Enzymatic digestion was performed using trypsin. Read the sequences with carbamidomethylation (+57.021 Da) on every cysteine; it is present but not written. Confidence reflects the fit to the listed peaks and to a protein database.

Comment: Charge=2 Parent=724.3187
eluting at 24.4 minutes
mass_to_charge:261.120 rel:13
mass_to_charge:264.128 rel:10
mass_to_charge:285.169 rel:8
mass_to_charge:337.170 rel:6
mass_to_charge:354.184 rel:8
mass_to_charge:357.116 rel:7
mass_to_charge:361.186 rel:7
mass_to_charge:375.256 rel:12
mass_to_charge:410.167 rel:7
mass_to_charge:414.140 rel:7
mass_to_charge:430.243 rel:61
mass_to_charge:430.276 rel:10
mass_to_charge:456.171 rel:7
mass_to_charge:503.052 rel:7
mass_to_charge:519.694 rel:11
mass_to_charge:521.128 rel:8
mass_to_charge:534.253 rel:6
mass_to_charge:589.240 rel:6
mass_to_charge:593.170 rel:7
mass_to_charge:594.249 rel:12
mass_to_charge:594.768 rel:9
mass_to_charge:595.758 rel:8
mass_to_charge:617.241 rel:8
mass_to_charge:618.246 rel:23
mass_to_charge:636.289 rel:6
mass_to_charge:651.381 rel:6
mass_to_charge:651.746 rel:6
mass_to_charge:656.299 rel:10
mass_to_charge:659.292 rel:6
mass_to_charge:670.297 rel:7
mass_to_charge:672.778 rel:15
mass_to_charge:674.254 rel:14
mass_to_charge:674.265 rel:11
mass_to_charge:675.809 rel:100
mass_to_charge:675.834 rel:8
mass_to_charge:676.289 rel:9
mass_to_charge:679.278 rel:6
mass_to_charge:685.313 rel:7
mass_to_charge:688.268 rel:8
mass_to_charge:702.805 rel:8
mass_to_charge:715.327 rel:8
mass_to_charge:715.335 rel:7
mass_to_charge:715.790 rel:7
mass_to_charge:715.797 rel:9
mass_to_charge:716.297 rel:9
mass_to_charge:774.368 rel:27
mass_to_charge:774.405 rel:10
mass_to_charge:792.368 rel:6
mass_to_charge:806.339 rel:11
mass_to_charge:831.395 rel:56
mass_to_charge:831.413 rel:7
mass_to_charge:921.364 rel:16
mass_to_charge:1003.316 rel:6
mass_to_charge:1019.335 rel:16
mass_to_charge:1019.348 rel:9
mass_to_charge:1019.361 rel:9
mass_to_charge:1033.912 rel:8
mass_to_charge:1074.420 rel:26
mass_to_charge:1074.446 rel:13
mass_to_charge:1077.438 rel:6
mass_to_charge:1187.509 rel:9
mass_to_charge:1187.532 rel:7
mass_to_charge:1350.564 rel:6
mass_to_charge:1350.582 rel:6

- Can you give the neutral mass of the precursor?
  1446.623 Da, the result of (m/z minus 1.00728) times 2.

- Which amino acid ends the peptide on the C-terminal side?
  Arginine [R].

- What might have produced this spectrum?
  PYIY[Phospho]GPTSQGER
Confidence: 99%
Could also be: none close

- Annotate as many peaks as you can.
  261.12: b2, 361.19: y3, 414.14: internal-IY[Phospho]G, 589.24: a4, 594.25: y10 2+, 617.24: b4, 674.25: b5, 715.80: parent-NH3 2+, 716.30: parent-NH3 2+ isotope, 774.37: y7, 831.40: y8, 1074.42: y9, 1187.51: y10, 1350.56: y11

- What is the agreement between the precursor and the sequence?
  The calculated value is m/z 724.3163, and the resulting error is +3.3 ppm.

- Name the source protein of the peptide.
  General transcription and DNA repair factor IIH helicase/translocase subunit XPB (ERCC3, P19447), residues 578 to 589.